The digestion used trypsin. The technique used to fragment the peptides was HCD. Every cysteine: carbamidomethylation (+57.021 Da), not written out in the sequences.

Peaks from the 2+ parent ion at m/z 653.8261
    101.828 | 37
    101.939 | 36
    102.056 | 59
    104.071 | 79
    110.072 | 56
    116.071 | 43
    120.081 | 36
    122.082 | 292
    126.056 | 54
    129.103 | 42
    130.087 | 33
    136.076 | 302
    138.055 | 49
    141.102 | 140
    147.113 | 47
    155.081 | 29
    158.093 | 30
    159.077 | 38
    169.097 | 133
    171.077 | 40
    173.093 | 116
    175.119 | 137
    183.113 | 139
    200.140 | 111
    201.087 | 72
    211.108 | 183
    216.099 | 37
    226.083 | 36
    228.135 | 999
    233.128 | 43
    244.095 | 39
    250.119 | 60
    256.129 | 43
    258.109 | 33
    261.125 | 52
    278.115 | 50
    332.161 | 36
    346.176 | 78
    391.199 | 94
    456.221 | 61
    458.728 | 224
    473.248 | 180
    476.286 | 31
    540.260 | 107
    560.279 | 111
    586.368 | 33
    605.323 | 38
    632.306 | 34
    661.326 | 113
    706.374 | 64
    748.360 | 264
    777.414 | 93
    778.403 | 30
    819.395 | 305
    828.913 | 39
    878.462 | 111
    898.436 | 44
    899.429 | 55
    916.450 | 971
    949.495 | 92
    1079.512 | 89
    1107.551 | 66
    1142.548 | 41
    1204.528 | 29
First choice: LNYPASTSPSNR (confidence 99%)
Elemental formula: C55H87N17O20
Precursor error: +4.8 ppm
Explained intensity: 69%
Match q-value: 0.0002
Neutral mass: 1305.638 Da
Order not shown by the fragments: L1-N2, P9-N11
Marked peaks: Y immonium 136.08 | internal-PA-CO 141.10 | y1-NH3 158.09 | internal-AS 159.08 | internal-PA 169.10 | y1 175.12 | a2 200.14 | b2-NH3 211.11 | b2 228.14 | internal-YP-CO 233.13 | internal-NY-CO 250.12 | internal-PAS 256.13 | internal-YP 261.13 | internal-NY 278.12 | internal-YPA 332.16 | b3 391.20 | y4-NH3 456.22 | y9++ 458.73 | y4 473.25 | y10++ 540.26 | y5 560.28 | y6 661.33 | y7 748.36 | y8 819.40 | y9-H2O 898.44 | y9-NH3 899.43 | y9 916.45 | y10 1079.51